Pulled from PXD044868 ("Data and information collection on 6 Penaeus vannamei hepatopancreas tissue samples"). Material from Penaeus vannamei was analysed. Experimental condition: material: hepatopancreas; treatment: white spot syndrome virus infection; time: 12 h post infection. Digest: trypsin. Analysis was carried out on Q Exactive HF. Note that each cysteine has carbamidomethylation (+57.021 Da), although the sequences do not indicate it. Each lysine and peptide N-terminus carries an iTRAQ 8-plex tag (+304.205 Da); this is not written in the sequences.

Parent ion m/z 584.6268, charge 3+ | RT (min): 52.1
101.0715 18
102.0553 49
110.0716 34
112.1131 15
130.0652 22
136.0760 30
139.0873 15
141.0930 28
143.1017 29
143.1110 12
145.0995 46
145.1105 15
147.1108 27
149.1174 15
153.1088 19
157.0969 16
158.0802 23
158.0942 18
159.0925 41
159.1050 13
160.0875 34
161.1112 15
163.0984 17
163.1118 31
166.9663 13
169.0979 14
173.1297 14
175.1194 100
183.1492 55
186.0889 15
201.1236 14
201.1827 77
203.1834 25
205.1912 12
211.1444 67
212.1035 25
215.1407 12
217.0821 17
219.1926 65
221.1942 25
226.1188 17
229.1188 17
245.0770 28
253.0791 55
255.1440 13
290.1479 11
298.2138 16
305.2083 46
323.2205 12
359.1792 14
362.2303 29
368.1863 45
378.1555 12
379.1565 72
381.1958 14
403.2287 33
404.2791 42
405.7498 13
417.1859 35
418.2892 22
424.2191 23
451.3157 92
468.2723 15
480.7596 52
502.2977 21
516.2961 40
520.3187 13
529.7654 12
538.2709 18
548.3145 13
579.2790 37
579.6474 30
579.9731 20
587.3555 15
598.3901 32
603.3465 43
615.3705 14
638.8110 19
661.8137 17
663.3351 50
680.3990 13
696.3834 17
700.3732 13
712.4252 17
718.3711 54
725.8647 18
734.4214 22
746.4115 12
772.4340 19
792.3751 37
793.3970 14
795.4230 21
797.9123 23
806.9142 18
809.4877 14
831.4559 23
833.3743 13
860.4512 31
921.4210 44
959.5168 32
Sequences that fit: {"GWDEELDTVLDR": 0.99}
Modified residues: only the fixed ones
Elemental formula: C69[13C]7H118N19[15N]O27
Calculated mass: 1750.8680 Da
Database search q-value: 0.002
Source protein: Protein containing Polysaccharide lyase family 8, central (C7M84_023749, A0A3R7QLT7)
Protein's organism: Penaeus vannamei
Precursor neutral mass: 1750.859 Da
Peak assignments:
y1 +R: 175.1194
y2 +D: 290.1479
y3 +L: 403.2287
y4 +V: 502.2977
y5 +T: 603.3465
y6 +D: 718.3711
y7 +L: 831.4559
y8^2 +E: 480.7596
b1 +G: 362.2303
b2 +W: 548.3145
b3 +D: 663.3351
b4 +E: 792.3751
b5 +E: 921.4210
y1-NH3: 158.0942
y6-H2O: 700.3732
a2: 520.3187
immonium E: 102.0553
immonium W: 159.0925